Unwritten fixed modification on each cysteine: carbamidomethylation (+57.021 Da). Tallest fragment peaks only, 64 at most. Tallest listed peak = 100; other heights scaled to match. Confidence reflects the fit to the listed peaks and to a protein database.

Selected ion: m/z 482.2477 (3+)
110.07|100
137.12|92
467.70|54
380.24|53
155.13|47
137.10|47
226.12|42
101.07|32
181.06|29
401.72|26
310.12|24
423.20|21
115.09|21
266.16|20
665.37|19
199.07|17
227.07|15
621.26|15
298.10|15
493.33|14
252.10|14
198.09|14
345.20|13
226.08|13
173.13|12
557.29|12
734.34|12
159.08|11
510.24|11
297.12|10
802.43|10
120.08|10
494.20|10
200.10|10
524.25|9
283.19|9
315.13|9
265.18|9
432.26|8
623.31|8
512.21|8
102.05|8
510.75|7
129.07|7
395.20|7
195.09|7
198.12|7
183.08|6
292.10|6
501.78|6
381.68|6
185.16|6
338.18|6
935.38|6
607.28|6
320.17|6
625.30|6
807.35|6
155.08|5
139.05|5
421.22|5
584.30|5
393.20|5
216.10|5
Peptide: QDAQSLHGDIPQK[+8.0142]
Confidence: 0.99
Theoretical neutral mass: 1443.7198 Da | Error: +1.0 ppm | Explained intensity: 69% | Source protein: Nucleolar RNA helicase 2 (DDX21, Q9NR30) | Position in protein: 462-474 | Organism: Homo sapiens | Measured neutral mass: 1443.721 Da
Fragment matches: a1 101.07, imm. H 110.07, y1-H2O 137.12, y1 155.13, int HG 195.09, int PQ-CO 198.12, int AQ 200.10, a2 216.10, b2-H2O 226.08, int PQ 226.12, b2-NH3 227.07, y2-H2O 265.18, y2-NH3 266.16, y2 283.19, b3-H2O 297.12, b3-NH3 298.10, int HGD 310.12, b3 315.13, int SLH-H2O 320.17, int SLH 338.18, y3 380.24, b7-H2O++ 381.68, y7-NH3++ 393.20, int SLHG 395.20, y7++ 401.72, int LHGD 423.20, b9-H2O++ 467.70, y4 493.33, y9++ 501.78, b5-H2O 512.21, b10-H2O++ 524.25, y10-NH3++ 557.29, b6-H2O 625.30, y6 665.37, y7 802.43, b9-NH3 935.38

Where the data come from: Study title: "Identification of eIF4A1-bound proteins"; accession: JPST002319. The origin of the sample is Homo sapiens. Sample details: strain: HEK293; material: cells; extract: streptavidin pulldown; silac mix: light naive cells vs heavy SBP-tagged eIF4A1-expressing cells. Enzyme used for proteolysis: trypsin. Instrument: Q Exactive.